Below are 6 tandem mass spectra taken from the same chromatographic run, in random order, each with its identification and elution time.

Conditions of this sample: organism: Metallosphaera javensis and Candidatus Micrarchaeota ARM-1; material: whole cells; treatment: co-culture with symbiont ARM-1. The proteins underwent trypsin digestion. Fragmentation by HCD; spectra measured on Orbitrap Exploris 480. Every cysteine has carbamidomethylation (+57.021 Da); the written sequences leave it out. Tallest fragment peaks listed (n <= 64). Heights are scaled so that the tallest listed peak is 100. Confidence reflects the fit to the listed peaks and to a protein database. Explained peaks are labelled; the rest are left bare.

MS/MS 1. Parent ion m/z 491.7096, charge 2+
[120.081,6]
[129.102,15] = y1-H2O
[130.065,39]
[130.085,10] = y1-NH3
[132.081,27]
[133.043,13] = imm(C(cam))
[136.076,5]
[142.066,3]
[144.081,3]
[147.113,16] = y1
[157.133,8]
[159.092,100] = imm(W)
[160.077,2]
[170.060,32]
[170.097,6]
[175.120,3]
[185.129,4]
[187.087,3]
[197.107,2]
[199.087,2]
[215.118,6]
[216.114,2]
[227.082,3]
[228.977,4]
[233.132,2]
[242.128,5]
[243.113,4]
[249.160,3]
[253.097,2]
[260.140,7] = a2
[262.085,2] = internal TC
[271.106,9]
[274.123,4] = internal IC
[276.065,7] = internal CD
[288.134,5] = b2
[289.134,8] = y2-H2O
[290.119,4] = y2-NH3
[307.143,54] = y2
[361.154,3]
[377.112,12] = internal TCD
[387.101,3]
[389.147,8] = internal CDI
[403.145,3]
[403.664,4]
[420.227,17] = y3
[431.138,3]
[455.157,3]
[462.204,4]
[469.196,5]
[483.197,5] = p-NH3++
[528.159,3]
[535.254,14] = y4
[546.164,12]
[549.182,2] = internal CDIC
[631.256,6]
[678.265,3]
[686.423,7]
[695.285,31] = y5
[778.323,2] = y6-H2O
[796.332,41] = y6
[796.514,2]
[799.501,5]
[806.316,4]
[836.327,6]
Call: WTCDICK
Posterior probability: 99%
Elution time: 26.8 minutes

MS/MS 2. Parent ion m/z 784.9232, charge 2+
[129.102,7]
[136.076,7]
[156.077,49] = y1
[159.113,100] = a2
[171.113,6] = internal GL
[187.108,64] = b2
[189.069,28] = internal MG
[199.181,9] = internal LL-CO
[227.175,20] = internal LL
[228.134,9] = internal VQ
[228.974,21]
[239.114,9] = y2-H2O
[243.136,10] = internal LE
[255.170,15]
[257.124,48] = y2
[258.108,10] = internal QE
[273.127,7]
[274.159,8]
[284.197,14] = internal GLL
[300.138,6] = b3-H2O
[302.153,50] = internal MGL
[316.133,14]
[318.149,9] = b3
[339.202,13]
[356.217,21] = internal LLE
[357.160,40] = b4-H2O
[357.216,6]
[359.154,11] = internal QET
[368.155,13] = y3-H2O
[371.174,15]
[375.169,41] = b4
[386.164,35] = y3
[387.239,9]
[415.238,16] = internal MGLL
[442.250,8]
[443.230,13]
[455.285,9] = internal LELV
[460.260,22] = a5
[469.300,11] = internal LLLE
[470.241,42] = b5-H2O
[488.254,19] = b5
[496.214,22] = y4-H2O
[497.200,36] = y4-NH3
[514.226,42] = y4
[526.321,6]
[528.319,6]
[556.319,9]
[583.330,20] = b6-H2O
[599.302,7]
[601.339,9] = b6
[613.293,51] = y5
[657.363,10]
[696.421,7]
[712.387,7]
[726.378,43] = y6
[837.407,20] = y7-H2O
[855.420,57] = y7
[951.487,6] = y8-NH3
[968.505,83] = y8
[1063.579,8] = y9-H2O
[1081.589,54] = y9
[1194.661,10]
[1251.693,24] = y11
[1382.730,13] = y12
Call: SVMGLLLELVQETH
Posterior probability: 99%
Elution time: 79.8 minutes

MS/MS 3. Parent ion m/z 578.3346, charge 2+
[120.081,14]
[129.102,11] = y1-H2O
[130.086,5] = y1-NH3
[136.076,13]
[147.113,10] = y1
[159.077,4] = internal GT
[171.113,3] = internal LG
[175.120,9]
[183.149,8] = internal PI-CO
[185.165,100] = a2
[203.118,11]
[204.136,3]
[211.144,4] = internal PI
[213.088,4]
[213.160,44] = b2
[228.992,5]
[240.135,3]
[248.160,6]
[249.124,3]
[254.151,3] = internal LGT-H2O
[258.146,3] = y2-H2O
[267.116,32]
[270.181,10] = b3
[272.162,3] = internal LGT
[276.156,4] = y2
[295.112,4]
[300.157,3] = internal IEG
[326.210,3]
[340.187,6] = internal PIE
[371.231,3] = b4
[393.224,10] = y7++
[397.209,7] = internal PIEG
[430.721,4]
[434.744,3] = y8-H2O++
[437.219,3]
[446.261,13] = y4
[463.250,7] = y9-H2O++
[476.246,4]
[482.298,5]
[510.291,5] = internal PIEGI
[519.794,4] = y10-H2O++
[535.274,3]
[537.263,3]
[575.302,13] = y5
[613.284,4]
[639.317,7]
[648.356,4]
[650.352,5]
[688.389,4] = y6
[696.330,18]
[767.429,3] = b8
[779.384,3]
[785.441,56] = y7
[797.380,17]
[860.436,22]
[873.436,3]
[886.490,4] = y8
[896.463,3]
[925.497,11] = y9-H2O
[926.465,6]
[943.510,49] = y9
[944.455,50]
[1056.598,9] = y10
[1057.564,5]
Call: VLGTPIEGIEK
Posterior probability: 99%
Elution time: 42.6 minutes

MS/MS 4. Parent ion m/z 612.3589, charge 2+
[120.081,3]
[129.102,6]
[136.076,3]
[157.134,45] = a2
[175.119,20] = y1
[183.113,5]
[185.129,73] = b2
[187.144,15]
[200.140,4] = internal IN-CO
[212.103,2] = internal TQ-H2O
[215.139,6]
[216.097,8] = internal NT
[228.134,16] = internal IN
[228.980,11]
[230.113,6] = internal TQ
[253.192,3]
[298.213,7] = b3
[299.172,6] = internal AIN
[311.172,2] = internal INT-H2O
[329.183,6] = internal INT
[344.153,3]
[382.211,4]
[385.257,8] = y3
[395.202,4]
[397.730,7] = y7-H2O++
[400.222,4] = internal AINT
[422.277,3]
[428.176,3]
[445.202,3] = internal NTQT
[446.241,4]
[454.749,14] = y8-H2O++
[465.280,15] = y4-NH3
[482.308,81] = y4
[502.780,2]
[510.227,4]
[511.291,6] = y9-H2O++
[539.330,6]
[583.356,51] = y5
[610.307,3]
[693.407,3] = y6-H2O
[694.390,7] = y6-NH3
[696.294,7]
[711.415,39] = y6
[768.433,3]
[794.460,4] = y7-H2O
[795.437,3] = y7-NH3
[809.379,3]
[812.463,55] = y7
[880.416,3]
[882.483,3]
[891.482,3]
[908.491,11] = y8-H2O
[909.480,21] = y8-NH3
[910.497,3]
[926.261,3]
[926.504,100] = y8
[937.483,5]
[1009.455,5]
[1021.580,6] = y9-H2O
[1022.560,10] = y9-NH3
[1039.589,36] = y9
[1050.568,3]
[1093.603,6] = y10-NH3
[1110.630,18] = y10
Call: IAINTQTPPIR
Posterior probability: 99%
Elution time: 38.0 minutes

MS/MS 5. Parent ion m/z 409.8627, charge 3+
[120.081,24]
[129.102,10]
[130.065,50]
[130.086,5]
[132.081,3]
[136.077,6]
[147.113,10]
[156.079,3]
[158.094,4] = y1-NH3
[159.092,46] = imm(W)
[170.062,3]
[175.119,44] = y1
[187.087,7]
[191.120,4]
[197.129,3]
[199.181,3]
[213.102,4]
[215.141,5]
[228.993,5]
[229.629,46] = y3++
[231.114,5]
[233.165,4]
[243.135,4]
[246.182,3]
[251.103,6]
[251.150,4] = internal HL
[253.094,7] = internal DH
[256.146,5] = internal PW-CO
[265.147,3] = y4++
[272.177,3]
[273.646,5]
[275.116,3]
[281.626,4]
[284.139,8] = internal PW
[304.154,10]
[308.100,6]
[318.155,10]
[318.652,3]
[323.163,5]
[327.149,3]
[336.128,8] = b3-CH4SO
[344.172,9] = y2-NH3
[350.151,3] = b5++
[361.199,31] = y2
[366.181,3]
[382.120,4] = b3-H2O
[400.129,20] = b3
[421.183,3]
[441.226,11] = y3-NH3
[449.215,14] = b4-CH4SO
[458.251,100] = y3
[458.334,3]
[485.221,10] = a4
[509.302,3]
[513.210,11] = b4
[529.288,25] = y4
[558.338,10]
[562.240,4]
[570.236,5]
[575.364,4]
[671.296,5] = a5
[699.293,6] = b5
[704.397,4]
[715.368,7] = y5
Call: M[Oxidation]DHLWAPWR
Posterior probability: 99%
Elution time: 42.8 minutes

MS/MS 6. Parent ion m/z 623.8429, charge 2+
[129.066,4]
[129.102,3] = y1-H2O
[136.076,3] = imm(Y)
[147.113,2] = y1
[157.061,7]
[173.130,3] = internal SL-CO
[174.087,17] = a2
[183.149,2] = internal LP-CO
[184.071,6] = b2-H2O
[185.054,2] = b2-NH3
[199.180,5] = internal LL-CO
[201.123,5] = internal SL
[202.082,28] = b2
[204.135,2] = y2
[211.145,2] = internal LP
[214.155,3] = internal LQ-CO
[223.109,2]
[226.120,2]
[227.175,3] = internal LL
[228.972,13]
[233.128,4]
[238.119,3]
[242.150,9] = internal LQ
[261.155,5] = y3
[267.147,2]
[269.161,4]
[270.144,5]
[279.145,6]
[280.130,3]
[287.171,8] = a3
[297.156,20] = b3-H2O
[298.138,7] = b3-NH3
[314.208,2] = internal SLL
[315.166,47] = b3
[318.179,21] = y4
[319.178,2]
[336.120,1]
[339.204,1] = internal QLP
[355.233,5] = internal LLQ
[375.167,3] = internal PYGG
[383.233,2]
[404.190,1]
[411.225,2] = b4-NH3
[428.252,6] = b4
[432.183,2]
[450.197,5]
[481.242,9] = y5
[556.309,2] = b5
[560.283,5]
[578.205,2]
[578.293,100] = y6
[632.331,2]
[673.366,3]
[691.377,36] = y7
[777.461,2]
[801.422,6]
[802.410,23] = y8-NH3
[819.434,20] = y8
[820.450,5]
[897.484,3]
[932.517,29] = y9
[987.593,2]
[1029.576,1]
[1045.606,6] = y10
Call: NSLLQLPYGGGK
Posterior probability: 99%
Elution time: 51.3 minutes